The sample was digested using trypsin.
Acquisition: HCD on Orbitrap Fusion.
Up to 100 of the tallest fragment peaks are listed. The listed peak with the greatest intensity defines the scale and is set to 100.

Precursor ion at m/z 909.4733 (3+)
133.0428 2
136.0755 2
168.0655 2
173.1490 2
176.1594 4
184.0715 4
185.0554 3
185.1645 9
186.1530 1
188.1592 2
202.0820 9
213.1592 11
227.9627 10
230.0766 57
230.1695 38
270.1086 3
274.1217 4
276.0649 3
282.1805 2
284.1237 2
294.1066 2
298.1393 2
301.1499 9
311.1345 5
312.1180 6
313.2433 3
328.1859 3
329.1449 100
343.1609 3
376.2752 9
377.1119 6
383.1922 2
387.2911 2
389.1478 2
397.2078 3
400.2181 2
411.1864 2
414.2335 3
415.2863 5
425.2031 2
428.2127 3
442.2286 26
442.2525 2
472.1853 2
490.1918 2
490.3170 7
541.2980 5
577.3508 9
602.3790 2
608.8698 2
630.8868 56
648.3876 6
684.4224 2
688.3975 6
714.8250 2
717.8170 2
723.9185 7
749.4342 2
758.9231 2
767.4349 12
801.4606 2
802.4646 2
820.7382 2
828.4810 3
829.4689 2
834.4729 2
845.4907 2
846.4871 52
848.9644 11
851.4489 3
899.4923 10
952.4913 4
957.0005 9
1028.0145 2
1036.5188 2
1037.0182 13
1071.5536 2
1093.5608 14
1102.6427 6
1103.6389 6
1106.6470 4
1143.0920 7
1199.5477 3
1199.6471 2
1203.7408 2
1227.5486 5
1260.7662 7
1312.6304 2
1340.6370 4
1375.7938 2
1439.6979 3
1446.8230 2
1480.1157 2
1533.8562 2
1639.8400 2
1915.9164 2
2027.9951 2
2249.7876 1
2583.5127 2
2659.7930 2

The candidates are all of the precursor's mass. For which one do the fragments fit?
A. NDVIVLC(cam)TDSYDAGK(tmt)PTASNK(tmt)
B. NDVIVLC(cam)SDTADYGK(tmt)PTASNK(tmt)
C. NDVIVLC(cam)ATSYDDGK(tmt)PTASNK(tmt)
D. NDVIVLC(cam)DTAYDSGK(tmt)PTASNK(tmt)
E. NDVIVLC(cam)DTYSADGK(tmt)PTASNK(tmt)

E (NDVIVLC(cam)DTYSADGK(tmt)PTASNK(tmt)). Series b and y, matched ions: 22 for A, 19 for B, 21 for C, 21 for D and 27 for E.

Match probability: 99%
Explained peaks: imm. C(cam) at 133.0428; imm. Y at 136.0755; internal VI-CO at 185.1645; a2 at 202.0820; internal VI at 213.1592; b2 at 230.0766; whole tag at 230.1695; internal LC(cam) at 274.1217; internal C(cam)D at 276.0649; a3 at 301.1499; b3-H2O at 311.1345; b3-NH3 at 312.1180; internal DVI at 328.1859; b3 at 329.1449; y1 at 376.2752; internal C(cam)DT at 377.1119; internal GK(tmt)-CO at 387.2911; internal LC(cam)D at 389.1478; a4 at 414.2335; internal GK(tmt) at 415.2863; b4-NH3 at 425.2031; b4 at 442.2286; y2 at 490.3170; b5 at 541.2980; y3 at 577.3508; y7++ at 602.3790; y8++ at 630.8868; y4 at 648.3876; y9++ at 688.3975; y10++ at 723.9185; y5 at 749.4342; y11-NH3++ at 758.9231; y11++ at 767.4349; y6-H2O at 828.4810; y6 at 846.4871; y12++ at 848.9644; y13++ at 899.4923; y14++ at 957.0005; y15-H2O++ at 1028.0145; y15++ at 1037.0182; y16++ at 1093.5608; y17++ at 1143.0920; y18++ at 1199.6471; y7 at 1203.7408; y8 at 1260.7662; y9 at 1375.7938; y10 at 1446.8230; y11 at 1533.8562